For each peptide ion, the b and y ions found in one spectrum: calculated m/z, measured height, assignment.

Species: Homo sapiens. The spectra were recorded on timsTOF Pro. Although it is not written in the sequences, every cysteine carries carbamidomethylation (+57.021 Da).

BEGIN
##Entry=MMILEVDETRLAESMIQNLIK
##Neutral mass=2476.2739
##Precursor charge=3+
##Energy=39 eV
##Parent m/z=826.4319
263.0883,58 <b2>
376.1723,56 <b3>
487.3239,91 <y4>
489.2564,61 <b4>
728.4665,69 <y6>
758.9294,100 <y13^2>
809.8944,53 <b14^2>
823.4507,73 <y14^2>
859.5070,72 <y7>
880.9642,74 <y15^2>
930.4984,83 <y16^2>
995.0197,94 <y17^2>
1051.5618,94 <y18^2>
1108.1038,73 <y19^2>
1109.5494,30 <b19^2>
1166.0914,8 <b20^2>
END

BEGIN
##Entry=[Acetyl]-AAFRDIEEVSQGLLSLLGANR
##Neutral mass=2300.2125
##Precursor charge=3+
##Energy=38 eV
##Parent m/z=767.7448
417.2205,93 <y4>
422.2560,25 <y8^2>
423.2112,32 <b7^2>
487.7325,32 <b8^2>
530.3045,42 <y5>
537.2667,3 <b9^2>
571.3380,46 <y11^2>
580.7828,68 <b10^2>
603.2885,21 <b5>
643.3886,38 <y6>
664.3882,30 <y13^2>
673.3228,100 <b12^2>
716.3726,34 <b6>
729.8648,16 <b13^2>
730.4206,72 <y7>
843.5047,25 <y8>
845.4152,48 <b7>
956.5887,11 <y9>
974.4578,47 <b8>
1013.6102,35 <y10>
1073.5262,18 <b9>
1141.6688,21 <y11>
1160.5582,13 <b10>
1228.7008,15 <y12>
1345.6383,29 <b12>
1458.7223,20 <b13>
END

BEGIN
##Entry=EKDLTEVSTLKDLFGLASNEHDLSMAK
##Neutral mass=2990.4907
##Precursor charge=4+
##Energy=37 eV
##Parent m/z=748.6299
349.1904,6 <y3>
373.1718,64 <b3>
522.7426,67 <y9^2>
549.3065,55 <y5>
601.7772,67 <y11^2>
658.3192,65 <y12^2>
680.3538,83 <b12^2>
686.8299,79 <y13^2>
716.3461,49 <b6>
736.8958,39 <b13^2>
760.3641,50 <y14^2>
801.3923,28 <y7>
815.4146,62 <b7>
874.4196,58 <y16^2>
930.4349,100 <y8>
938.4671,81 <y17^2>
1003.4943,26 <b9>
1131.5099,24 <y10>
1202.5470,22 <y11>
END

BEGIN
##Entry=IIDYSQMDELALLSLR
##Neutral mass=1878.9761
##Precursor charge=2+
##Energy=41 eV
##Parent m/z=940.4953
288.2030,5 <y2>
342.2024,42 <b3>
375.2350,90 <y3>
488.3191,100 <y4>
505.2657,28 <b4>
592.2977,44 <b5>
601.4032,76 <y5>
672.4403,73 <y6>
720.3563,19 <b6>
785.5244,31 <y7>
851.3968,31 <b7>
914.5670,18 <y8>
966.4237,29 <b8>
1029.5939,57 <y9>
1095.4663,12 <b9>
1160.6344,56 <y10>
1208.5504,34 <b10>
1279.5875,43 <b11>
1288.6930,28 <y11>
1375.7250,17 <y12>
1392.6715,19 <b12>
1538.7883,4 <y13>
END

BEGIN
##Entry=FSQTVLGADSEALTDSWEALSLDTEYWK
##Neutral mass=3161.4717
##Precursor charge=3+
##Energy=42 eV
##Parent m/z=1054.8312
333.1921,95 <y2>
496.2554,95 <y3>
563.2824,40 <b5>
676.3665,55 <b6>
733.3879,70 <b7>
804.4250,66 <b8>
841.3727,57 <y6>
954.4567,32 <y7>
1041.4888,100 <y8>
1154.5729,65 <y9>
1206.5637,24 <b12>
1225.6100,22 <y10>
1244.0636,84 <y22^2>
1319.6478,43 <b13>
END

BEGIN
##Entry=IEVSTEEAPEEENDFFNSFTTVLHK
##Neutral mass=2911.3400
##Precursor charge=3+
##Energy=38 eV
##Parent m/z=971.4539
243.1339,67 <b2>
342.2024,75 <b3>
397.2558,60 <y3>
429.2344,69 <b4>
597.3193,57 <y10^2>
698.4196,64 <y6>
788.3672,77 <b7>
849.9097,68 <y14^2>
859.4044,68 <b8>
1027.4788,95 <y17^2>
1062.9973,56 <y18^2>
1127.5186,100 <y19^2>
1193.6313,37 <y10>
1214.5424,9 <b11>
1242.5637,37 <y21^2>
1286.0797,51 <y22^2>
1335.6139,54 <y23^2>
END

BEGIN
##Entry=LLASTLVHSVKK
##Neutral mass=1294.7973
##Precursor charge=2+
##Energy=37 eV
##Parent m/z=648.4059
298.2125,100 <b3>
385.2445,53 <b4>
461.3082,35 <y4>
486.2922,40 <b5>
598.3671,72 <y5>
599.3763,95 <b6>
697.4355,68 <y6>
698.4447,52 <b7>
810.5196,28 <y7>
835.5036,58 <b8>
911.5673,20 <y8>
998.5993,41 <y9>
1069.6365,71 <y10>
END

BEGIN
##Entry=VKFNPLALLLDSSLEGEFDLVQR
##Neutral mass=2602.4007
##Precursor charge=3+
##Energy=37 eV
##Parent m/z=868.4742
228.1707,42 <b2>
303.1775,43 <y2>
385.7316,86 <b7^2>
402.2459,47 <y3>
489.2820,100 <b4>
515.3300,35 <y4>
612.8712,79 <b11^2>
630.3569,58 <y5>
699.4188,29 <b6>
699.9032,43 <b13^2>
770.4559,40 <b7>
777.4254,72 <y6>
804.3992,75 <y14^2>
820.9666,38 <b15^2>
883.5400,61 <b8>
906.4680,6 <y7>
913.9985,49 <b17^2>
917.4833,50 <y16^2>
963.4894,40 <y8>
996.6241,27 <b9>
1092.5320,39 <y9>
1151.1224,63 <b21^2>
1205.6161,29 <y10>
1292.6481,14 <y11>
1494.7070,44 <y13>
END

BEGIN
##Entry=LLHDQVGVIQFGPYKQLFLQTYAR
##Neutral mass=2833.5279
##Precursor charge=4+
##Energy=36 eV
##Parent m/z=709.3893
510.2671,56 <y4>
607.3198,100 <b5>
638.3256,46 <y5>
706.3882,21 <b6>
715.8932,72 <y11^2>
751.4097,57 <y6>
763.4097,47 <b7>
764.4196,24 <y12^2>
862.4781,67 <b8>
866.4645,81 <y14^2>
912.4938,75 <b16^2>
1011.5622,63 <y8>
1103.6207,25 <b10>
1250.6892,30 <b11>
END

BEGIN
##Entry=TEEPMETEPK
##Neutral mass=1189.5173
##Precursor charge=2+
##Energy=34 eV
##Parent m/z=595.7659
474.2558,46 <y4>
588.2334,46 <b5>
603.2985,36 <y5>
717.2760,63 <b6>
734.3389,23 <y6>
831.3917,100 <y7>
960.4343,72 <y8>
END

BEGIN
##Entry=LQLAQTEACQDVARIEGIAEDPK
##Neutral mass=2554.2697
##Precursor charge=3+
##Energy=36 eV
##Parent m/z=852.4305
242.1499,61 <b2>
554.3297,97 <b5>
706.8726,100 <y13^2>
849.4356,89 <b15^2>
1001.4810,75 <y18^2>
1065.5103,54 <y19^2>
1101.0288,56 <y20^2>
1156.5630,70 <b21^2>
1157.5708,52 <y21^2>
END

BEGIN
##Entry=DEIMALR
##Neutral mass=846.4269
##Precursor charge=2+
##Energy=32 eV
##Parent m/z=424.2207
245.0768,56 <b2>
358.1609,40 <b3>
359.2401,100 <y3>
490.2806,73 <y4>
603.3647,45 <y5>
END